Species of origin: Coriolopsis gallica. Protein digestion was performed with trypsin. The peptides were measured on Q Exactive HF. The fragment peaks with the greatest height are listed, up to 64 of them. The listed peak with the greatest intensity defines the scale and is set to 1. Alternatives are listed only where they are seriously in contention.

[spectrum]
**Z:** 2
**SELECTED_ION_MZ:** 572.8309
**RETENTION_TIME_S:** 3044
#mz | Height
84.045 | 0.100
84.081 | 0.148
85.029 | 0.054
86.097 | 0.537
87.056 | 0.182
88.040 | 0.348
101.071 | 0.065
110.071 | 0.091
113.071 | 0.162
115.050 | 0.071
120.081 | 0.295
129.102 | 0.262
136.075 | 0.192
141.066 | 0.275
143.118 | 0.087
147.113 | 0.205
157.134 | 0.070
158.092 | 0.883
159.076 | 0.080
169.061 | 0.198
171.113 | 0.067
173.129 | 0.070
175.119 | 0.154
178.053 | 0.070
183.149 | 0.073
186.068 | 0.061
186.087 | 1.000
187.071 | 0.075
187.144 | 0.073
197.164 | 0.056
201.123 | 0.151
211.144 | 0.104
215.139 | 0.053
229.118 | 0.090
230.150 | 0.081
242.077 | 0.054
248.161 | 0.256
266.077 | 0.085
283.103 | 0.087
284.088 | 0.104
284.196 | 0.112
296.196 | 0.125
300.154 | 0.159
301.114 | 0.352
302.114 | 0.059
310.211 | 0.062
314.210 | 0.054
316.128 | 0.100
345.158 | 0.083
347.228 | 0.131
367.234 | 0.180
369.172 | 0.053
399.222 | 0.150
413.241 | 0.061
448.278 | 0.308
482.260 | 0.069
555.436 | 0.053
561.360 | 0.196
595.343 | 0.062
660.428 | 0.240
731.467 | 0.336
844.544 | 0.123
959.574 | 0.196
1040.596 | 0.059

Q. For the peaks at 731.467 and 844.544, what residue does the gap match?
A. The spacing comes out at 113.077. That corresponds to leucine or isoleucine (L/I), residue mass 113.084.

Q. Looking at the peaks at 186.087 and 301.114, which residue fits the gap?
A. Gap 115.027: aspartate (D), residue mass 115.027.

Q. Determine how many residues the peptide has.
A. The peptide has 11 residues.

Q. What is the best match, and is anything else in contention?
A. NADLAVITVTK 0.99

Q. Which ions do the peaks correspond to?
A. 186.087 b2 | 158.092 a2 | 86.097 imm L/I | 301.114 b3 | 88.040 imm D | 731.467 y7 | 448.278 y4 | 129.102 y1-H2O | 248.161 y2 | 660.428 y6 | 147.113 y1 | 169.061 b2-NH3 | 959.574 y9 | 561.360 y5 | 87.056 a1 | 300.154 int. ADL | 201.123 int. TV | 399.222 int. DLAV | 84.081 imm K-NH3 | 347.228 y3 | 296.196 int. VIT-H2O | 844.544 y8 | 284.196 int. LAV | 284.088 b3-NH3 | 229.118 int. DL | 283.103 b3-H2O | 143.118 int. AV-CO | 230.150 y2-H2O | 159.076 int. AD-CO | 187.071 int. AD | 187.144 int. IT-CO | 173.129 int. TV-CO | 171.113 int. AV | 302.114 b3 isotope | 314.210 int. VIT | 215.139 int. IT

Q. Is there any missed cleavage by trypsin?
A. No missed cleavages.

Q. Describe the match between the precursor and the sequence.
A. Calculated m/z: 572.8322; error: -2.3 ppm.